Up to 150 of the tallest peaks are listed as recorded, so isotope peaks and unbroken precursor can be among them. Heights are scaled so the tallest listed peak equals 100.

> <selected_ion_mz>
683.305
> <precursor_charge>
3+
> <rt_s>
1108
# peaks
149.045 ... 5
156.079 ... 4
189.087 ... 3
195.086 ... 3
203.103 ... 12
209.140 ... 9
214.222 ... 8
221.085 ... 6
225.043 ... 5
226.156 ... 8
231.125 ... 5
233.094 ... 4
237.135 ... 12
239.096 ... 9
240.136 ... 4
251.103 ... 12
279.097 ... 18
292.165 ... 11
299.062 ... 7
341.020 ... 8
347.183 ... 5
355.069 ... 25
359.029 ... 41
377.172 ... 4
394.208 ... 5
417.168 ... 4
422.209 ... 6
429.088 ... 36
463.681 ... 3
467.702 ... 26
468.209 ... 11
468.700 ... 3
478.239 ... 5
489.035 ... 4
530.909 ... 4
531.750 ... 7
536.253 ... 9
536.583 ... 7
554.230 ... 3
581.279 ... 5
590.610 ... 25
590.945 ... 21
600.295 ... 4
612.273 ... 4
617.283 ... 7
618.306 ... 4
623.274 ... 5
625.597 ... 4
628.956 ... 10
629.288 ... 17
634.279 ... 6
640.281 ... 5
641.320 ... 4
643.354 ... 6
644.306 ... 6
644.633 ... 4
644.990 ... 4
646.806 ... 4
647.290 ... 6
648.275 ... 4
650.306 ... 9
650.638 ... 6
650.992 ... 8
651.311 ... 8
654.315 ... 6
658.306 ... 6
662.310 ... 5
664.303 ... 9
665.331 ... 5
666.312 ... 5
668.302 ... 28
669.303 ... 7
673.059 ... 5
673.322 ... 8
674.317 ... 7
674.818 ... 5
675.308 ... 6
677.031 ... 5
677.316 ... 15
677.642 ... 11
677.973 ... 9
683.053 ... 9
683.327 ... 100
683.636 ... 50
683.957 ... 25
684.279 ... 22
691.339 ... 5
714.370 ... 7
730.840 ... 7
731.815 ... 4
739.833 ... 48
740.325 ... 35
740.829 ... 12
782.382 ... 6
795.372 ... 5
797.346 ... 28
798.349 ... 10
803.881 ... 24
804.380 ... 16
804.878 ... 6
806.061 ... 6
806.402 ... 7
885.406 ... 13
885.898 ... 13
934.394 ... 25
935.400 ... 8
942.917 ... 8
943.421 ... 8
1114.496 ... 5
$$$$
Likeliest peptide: YDYKGETEKHESQRDY
Estimated probability: 99%
Mods: none | Formula: C88H126N24O33 | Calculated mass: 2046.8919 Da | Cleavages seen: 10 of 15 | Source protein: Hematopoietic lineage cell-specific protein (HCLS1, P14317) | Protein positions: 175-190 | Precursor neutral mass: 2046.893 Da | Residues the ladder does not order: G5-E6, T7-E8, Q13-Y16
Annotated peaks: 739.833 (y12^2), 668.302 (y5), 797.346 (y6), 467.702 (y7^2), 934.394 (y7), 590.610 (y14^3), 803.881 (y13^2), 590.945 (y14^3 isotope), 279.097 (b2), 804.380 (y13^2 isotope), 885.406 (y14^2), 251.103 (a2), 677.642 (precursor-17^3), 798.349 (y6 isotope), 677.973 (precursor-17^3 isotope), 536.253 (y13^3), 935.400 (y7 isotope), 943.421 (y15^2 isotope), 942.917 (y15^2), 617.283 (b10-18^2), 536.583 (y13^3 isotope), 531.750 (y8^2), 669.303 (y5 isotope), 804.878 (y13^2 2nd isotope), 795.372 (y13-17^2), 581.279 (y4), 1114.496 (b9), 646.806 (y10^2)

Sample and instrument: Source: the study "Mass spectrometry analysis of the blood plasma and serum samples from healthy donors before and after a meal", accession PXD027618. The specimen is from Homo sapiens. Healthy donors gave serum before a meal and 3, 5, 7 and 9 h after a meal to follow how microbiota-derived (non-human) peptides in the bloodstream change over time after food intake. Serum peptidomes were searched against a combined human and human-microbiota protein database. Conditions of this sample: material: blood serum; clinical group: healthy; extract: endogenous peptides (below 10 kDa ultrafiltrate, C18 desalted). Which protease was used? None; the peptides were measured undigested. For these measurements the instrument was Q Exactive HF.